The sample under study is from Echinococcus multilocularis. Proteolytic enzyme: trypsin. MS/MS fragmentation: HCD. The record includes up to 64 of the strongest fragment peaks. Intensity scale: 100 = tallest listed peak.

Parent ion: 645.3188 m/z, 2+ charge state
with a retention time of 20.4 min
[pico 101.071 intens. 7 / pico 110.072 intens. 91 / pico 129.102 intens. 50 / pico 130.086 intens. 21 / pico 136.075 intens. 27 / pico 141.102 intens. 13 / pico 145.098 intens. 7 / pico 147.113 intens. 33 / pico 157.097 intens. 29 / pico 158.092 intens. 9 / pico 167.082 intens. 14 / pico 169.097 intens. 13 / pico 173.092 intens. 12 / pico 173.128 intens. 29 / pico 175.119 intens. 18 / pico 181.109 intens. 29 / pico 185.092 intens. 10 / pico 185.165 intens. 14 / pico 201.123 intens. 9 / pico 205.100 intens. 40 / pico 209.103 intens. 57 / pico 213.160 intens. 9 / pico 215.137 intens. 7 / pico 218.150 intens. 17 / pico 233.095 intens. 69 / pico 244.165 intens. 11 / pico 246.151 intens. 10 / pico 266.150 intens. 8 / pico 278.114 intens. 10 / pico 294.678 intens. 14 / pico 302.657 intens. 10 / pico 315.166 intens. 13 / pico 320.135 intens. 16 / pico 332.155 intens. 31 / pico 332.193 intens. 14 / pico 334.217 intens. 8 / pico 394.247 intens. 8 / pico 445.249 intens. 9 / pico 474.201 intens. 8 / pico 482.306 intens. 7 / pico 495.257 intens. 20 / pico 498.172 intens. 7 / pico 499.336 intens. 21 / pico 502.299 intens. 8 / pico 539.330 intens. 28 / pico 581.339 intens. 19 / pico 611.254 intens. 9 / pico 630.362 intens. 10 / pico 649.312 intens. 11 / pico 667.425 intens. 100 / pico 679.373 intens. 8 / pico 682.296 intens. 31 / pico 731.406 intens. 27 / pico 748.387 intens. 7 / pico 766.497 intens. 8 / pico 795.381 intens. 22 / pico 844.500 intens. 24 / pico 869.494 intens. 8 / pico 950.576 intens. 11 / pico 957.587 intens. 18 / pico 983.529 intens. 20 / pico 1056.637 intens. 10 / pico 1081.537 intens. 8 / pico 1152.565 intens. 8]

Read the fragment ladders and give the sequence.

The precursor at m/z 645.3188, charge 2+, has a neutral mass of 1288.623 Da.

y series, C-terminal end first, starting from the mass of water plus a proton (19.018):
y1 147.113: +128.095 = K
y2 218.150: +71.037 = A
y3 332.193: +114.043 = N
y4 495.257: +163.064 = Y
y6 679.373: +184.116 = possibly A + L/I (order not shown)
y(n) 1081.537: +402.164 = an unread stretch
y(n) 1152.565: +71.028 = A
Remainder from the last y ion to MH+: 137.07 = H

Starting from a proton (1.007), the b series reads from the N-terminus:
b2 209.103: +208.096 = possibly A + H (order not shown)
b4 498.172: +289.069 = possibly C(+57.02) + E (order not shown)
b5 611.254: +113.082 = L/I
b6 682.296: +71.042 = A
b7 795.381: +113.085 = L/I

The steps fix HA{289.069}LALYNAK, where a mass stands for residues that they leave open. L stands for leucine or isoleucine, which have the same mass.

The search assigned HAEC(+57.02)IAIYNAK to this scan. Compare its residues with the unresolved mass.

289.069 = EC(+57.02) (calculated 289.073)
Total: 1288.623 Da calculated, 1288.623 Da from the precursor.

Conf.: secure
Peak identities: 147.113 is y1, 218.150 is y2, 332.193 is y3, 495.257 is y4, 679.373 is y6, 1081.537 is y9, 1152.565 is y10, 209.103 is b2, 498.172 is b4, 611.254 is b5, 682.296 is b6, 795.381 is b7, 129.102 is y1-H2O, 130.086 is y1-NH3, 201.123 is y2-NH3, 315.166 is y3-NH3, 320.135 is b3-H2O, 181.109 is a2, 474.201 is AEC(+57.02)I internal, 110.072 is imm(H), 136.075 is imm(Y)